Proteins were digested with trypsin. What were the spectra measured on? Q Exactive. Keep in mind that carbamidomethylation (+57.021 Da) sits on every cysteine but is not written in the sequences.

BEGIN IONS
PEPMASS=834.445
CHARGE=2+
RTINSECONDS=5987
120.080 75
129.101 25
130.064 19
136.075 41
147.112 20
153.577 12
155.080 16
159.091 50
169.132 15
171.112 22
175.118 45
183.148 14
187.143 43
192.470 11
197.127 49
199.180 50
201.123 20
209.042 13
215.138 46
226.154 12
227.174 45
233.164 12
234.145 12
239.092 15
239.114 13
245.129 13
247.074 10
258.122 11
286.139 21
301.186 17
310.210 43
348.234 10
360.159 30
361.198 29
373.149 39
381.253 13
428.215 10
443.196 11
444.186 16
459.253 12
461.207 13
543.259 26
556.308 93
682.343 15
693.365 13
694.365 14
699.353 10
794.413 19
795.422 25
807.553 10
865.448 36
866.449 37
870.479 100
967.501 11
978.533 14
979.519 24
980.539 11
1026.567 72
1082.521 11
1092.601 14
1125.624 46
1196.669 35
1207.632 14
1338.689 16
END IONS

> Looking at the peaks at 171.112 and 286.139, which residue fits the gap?
The match is aspartate (D): gap 115.027, residue mass 115.027.

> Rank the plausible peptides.
VADWAVGVPLGLEWR [0.99]

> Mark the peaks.
159.09 Imm-W, 171.11 b2, 175.12 y1, 286.14 b3, 310.21 int VPL, 361.20 y2, 373.15 int ADW, 444.19 int ADWA, 543.26 b5, 699.35 b7, 870.48 y7, 1026.57 y9, 1125.62 y10, 1196.67 y11

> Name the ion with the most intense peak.
m/z 870.479, ion y7, the last 7 residues (PLGLEWR), charge 1+.

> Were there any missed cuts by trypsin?
No, none.

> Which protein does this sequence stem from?
Type II secretion system protein GspN (NITMOv2_2112, A0A0K2GCE7), residues 56 to 70.

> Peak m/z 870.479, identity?
m/z 870.479, ion y7, the last 7 residues (PLGLEWR), charge 1+.